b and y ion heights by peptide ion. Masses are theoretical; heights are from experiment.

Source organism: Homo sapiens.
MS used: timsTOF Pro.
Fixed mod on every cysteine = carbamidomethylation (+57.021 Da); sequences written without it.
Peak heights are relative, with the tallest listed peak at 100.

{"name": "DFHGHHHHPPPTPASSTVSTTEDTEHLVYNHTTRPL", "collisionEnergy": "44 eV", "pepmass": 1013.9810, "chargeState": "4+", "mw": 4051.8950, "mz_array": [385.256, 400.162, 457.183, 486.303, 503.213, 550.796, 551.739, 587.351, 594.242, 648.792, 699.316, 724.410, 731.301, 790.913, 838.453, 868.360, 912.947, 1001.516, 1005.419, 1013.967, 1013.995, 1057.511, 1100.585, 1102.471, 1157.569, 1213.669, 1244.601, 1328.646, 1420.624], "intensity_array": [28.44, 73.39, 19.26, 59.62, 31.20, 45.87, 48.63, 54.15, 34.86, 39.45, 10.09, 59.62, 55.03, 26.61, 52.29, 32.10, 27.51, 20.18, 45.87, 100.00, 26.61, 44.04, 10.09, 9.17, 36.69, 27.51, 53.22, 18.35, 22.02], "label": ["y_3", "b_3", "b_4", "y_4", "b_8^2", "y_9^2", "b_9^2", "y_5", "b_5", "b_11^2", "b_12^2", "y_6", "b_6", "y_13^2", "y_7", "b_7", "y_15^2", "y_8", "b_8", "b_19^2", "y_17^2", "y_18^2", "y_9", "b_9", "y_20^2", "y_10", "y_22^2", "y_24^2", "b_26^2"]}

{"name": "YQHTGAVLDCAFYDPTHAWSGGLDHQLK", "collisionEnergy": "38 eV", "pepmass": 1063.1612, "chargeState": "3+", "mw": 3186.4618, "mz_array": [292.129, 388.255, 429.188, 525.314, 530.236, 658.294, 674.841, 757.363, 763.840, 773.892, 831.405, 870.447, 985.474, 986.471, 1102.005, 1117.492, 1140.580, 1159.518, 1216.060, 1216.542, 1329.624, 1449.723], "intensity_array": [26.00, 41.99, 100.00, 43.99, 22.00, 81.98, 66.02, 20.00, 54.00, 46.00, 48.00, 74.02, 20.00, 58.01, 20.00, 77.98, 70.02, 89.99, 72.02, 100.00, 75.98, 24.00], "label": ["b_2", "y_3", "b_3", "y_4", "b_4", "b_6", "y_12^2", "b_7", "b_13^2", "y_14^2", "y_15^2", "b_8", "b_9", "y_17^2", "y_19^2", "b_19^2", "y_10", "y_20^2", "y_21^2", "b_11", "y_24^2", "y_13"]}

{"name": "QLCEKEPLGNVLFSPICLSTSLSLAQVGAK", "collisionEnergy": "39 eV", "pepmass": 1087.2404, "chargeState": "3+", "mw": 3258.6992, "mz_array": [218.150, 242.150, 275.171, 374.240, 502.298, 531.223, 573.336, 585.285, 634.819, 637.869, 659.318, 686.420, 691.361, 717.885, 764.895, 773.452, 774.427, 788.361, 808.411, 822.953, 856.937, 866.469, 885.413, 886.536, 913.479, 940.003, 973.568, 993.495, 996.545, 998.498, 1046.080, 1050.037, 1055.519, 1074.615, 1093.553, 1103.101, 1131.612, 1144.077, 1161.647, 1169.562, 1187.593, 1236.680, 1244.135, 1268.630, 1274.731, 1287.651, 1344.193, 1379.711, 1381.714, 1429.770, 1434.762, 1443.741, 1493.275, 1557.304, 1644.899], "intensity_array": [63.96, 30.64, 100.00, 95.51, 66.65, 36.94, 98.19, 76.56, 82.86, 41.43, 43.24, 82.86, 84.67, 36.04, 55.86, 77.49, 20.72, 80.18, 78.37, 54.05, 78.37, 63.96, 18.02, 36.94, 24.33, 28.83, 57.67, 54.93, 9.01, 9.91, 29.74, 60.35, 47.75, 48.66, 24.33, 23.43, 35.13, 33.33, 30.64, 21.62, 32.42, 19.82, 19.82, 26.12, 30.64, 36.04, 47.75, 56.74, 60.35, 18.92, 9.91, 12.61, 19.82, 18.92, 18.92], "label": ["y_2", "b_2", "y_3", "y_4", "y_5", "b_4", "y_6", "b_10^2", "b_11^2", "y_13^2", "b_5", "y_7", "b_12^2", "y_14^2", "b_13^2", "y_8", "y_15^2", "b_6", "b_14^2", "y_16^2", "b_15^2", "y_17^2", "b_7", "y_9", "b_16^2", "y_18^2", "y_10", "b_17^2", "y_19^2", "b_8", "y_20^2", "b_18^2", "b_9", "y_11", "b_19^2", "y_21^2", "y_22^2", "b_20^2", "y_12", "b_10", "b_21^2", "y_24^2", "b_22^2", "b_11", "y_13", "b_23^2", "b_24^2", "b_25^2", "b_12", "y_27^2", "y_14", "b_26^2", "b_27^2", "b_29^2", "y_16"]}

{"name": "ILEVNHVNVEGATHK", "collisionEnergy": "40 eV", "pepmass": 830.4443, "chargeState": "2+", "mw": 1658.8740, "mz_array": [227.175, 284.172, 356.218, 385.219, 455.286, 513.278, 569.329, 642.321, 706.388, 805.457, 855.432, 919.500, 954.500, 1018.568, 1091.559, 1205.602, 1513.776], "intensity_array": [100.00, 24.17, 81.30, 47.24, 51.66, 37.35, 52.73, 24.17, 49.44, 27.47, 27.47, 29.66, 48.34, 27.47, 24.17, 49.44, 39.55], "label": ["b_2", "y_2", "b_3", "y_3", "b_4", "y_5", "b_5", "y_6", "b_6", "b_7", "y_8", "b_8", "y_9", "b_9", "y_10", "y_11", "b_14"]}

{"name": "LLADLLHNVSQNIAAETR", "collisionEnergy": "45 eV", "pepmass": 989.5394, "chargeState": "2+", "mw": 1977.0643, "mz_array": [276.167, 405.209, 413.239, 476.246, 526.324, 639.408, 660.367, 774.410, 776.466, 902.469, 989.501, 989.578, 1088.569, 1202.612, 1204.668, 1339.671], "intensity_array": [47.61, 38.09, 100.00, 41.67, 60.69, 65.48, 26.20, 26.20, 28.56, 36.91, 79.79, 76.17, 13.10, 30.96, 29.76, 50.00], "label": ["y_2", "y_3", "b_4", "y_4", "b_5", "b_6", "y_6", "y_7", "b_7", "y_8", "y_9", "b_9", "y_10", "y_11", "b_11", "y_12"]}

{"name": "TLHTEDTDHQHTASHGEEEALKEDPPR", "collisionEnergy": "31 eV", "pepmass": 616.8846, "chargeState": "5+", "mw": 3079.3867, "mz_array": [352.198, 369.224, 371.198, 453.246, 484.251, 527.780, 582.288, 613.294, 658.287, 685.333, 744.329, 753.863, 787.845, 798.363, 854.473, 1078.449, 1178.507], "intensity_array": [34.03, 100.00, 28.74, 11.70, 11.70, 55.32, 11.70, 11.70, 11.70, 85.11, 10.64, 64.89, 23.40, 24.46, 22.34, 44.68, 22.34], "label": ["b_3", "y_3", "y_6^2", "b_4", "y_4", "y_9^2", "b_5", "y_5", "b_11^2", "y_12^2", "b_13^2", "y_13^2", "b_14^2", "b_7", "y_7", "b_19^2", "b_10"]}

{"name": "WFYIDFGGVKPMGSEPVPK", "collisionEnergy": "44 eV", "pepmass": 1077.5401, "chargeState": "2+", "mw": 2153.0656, "mz_array": [244.166, 334.155, 440.287, 497.218, 569.329, 610.302, 656.361, 713.383, 725.329, 941.476, 986.441, 1069.571, 1085.509, 1213.604, 1282.682, 1310.657, 1544.778], "intensity_array": [100.00, 27.03, 67.58, 70.26, 36.47, 72.95, 32.42, 48.66, 31.08, 51.37, 32.42, 54.05, 14.87, 31.08, 14.87, 93.26, 28.37], "label": ["y_2", "b_2", "y_4", "b_3", "y_5", "b_4", "y_6", "y_7", "b_5", "y_9", "b_8", "y_10", "b_9", "b_10", "y_13", "b_11", "y_15"]}

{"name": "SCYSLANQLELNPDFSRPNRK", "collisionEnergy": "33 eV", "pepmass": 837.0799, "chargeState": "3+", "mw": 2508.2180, "mz_array": [248.070, 411.133, 452.759, 498.165, 514.310, 558.799, 611.249, 615.821, 672.363, 682.286, 736.884, 793.426, 796.329, 857.455, 904.511, 914.477, 924.388, 949.995, 1006.537, 1050.053, 1131.585], "intensity_array": [26.27, 37.38, 24.24, 100.00, 12.12, 44.43, 11.11, 58.59, 62.65, 31.32, 59.62, 57.57, 26.27, 42.43, 26.27, 55.57, 60.60, 78.81, 21.22, 23.23, 59.62], "label": ["b_2", "b_3", "y_7^2", "b_4", "y_4", "y_9^2", "b_5", "y_10^2", "y_11^2", "b_6", "y_12^2", "y_13^2", "b_7", "y_14^2", "y_7", "y_15^2", "b_8", "y_16^2", "y_17^2", "y_18^2", "y_19^2"]}

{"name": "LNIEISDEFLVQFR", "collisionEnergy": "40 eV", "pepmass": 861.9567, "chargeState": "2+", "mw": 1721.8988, "mz_array": [228.134, 322.187, 341.218, 450.246, 470.261, 549.314, 583.345, 662.398, 809.467, 938.509, 1053.536, 1061.515, 1140.568, 1253.652, 1382.695], "intensity_array": [100.00, 27.59, 39.09, 29.88, 95.41, 12.65, 12.65, 55.18, 26.44, 57.47, 27.59, 11.49, 71.24, 52.88, 48.27], "label": ["b_2", "y_2", "b_3", "y_3", "b_4", "y_4", "b_5", "y_5", "y_6", "y_7", "y_8", "b_9", "y_9", "y_10", "y_11"]}

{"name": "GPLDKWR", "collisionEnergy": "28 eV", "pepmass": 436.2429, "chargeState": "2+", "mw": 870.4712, "mz_array": [361.198, 383.193, 489.293, 511.287, 604.320, 717.404, 814.457], "intensity_array": [57.03, 37.18, 40.50, 58.69, 100.00, 41.33, 56.20], "label": ["y_2", "b_4", "y_3", "b_5", "y_4", "y_5", "y_6"]}

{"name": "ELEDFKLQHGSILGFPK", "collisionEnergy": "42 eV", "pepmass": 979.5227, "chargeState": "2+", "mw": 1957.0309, "mz_array": [244.166, 391.234, 448.255, 487.203, 561.340, 634.272, 761.456, 762.367, 818.477, 875.451, 955.536, 1003.509, 1083.595, 1140.568, 1196.679], "intensity_array": [100.00, 30.71, 54.35, 7.87, 84.23, 25.20, 26.78, 7.87, 45.68, 7.87, 15.75, 7.87, 17.32, 40.16, 9.45], "label": ["y_2", "y_3", "y_4", "b_4", "y_5", "b_5", "y_7", "b_6", "y_8", "b_7", "y_9", "b_8", "y_10", "b_9", "y_11"]}